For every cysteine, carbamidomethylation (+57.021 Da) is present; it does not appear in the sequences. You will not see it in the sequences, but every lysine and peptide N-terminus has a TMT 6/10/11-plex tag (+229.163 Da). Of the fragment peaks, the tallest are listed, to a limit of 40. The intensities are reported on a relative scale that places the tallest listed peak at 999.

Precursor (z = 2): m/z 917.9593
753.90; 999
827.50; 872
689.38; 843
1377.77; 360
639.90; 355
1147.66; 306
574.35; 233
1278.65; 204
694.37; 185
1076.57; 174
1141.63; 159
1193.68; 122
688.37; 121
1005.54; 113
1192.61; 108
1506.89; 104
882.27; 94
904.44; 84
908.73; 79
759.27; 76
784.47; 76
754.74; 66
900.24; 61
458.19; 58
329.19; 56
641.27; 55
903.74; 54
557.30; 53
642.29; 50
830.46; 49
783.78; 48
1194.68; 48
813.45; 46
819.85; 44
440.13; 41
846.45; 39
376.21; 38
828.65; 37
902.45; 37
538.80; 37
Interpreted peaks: y2 +FY (329.19) | y3 +E (458.19) | y4 +V (557.30) | y5 +M (688.37) | y6 +A (759.27) | y7 +A (830.46) | y10 +PLT (1141.63) | b4 (694.37) | b6 +PL (904.44) | b7 +T (1005.54) | b8 +A (1076.57) | b9 +A (1147.66) | b10 +M (1278.65) | b11 +V (1377.77) | b12 +E (1506.89) | y3-18 (440.13)
Candidate: TYAEPLTAAMVEFY (0.99)
Precursor error: -1.2 ppm
Matched intensity: 33%
Bonds covered: 8 of 13
Neutral mass: 1833.904 Da
Cleavage: one end was not made by the enzyme
Order taken from the database: T1-E4, P5-L6, F13-Y14

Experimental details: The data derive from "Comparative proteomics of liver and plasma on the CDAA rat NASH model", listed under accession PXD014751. The sample is from Rattus norvegicus. Rats were fed a choline-deficient L-amino acid-defined (CDAA) diet with cholesterol to induce NASH or a choline-supplemented (CSAA) control diet, and liver and plasma were profiled by TMT proteomics at 12 weeks to find fibrosis-predictive plasma biomarkers. Healthy and diseased animals were distributed equally across TMT plexes, and the results were integrated with liver RNA-Seq and histology. The sample was digested using trypsin. Precursors were fragmented using CID; instrument: Orbitrap Fusion Lumos. Expect fragment mass errors of up to 0.5 m/z.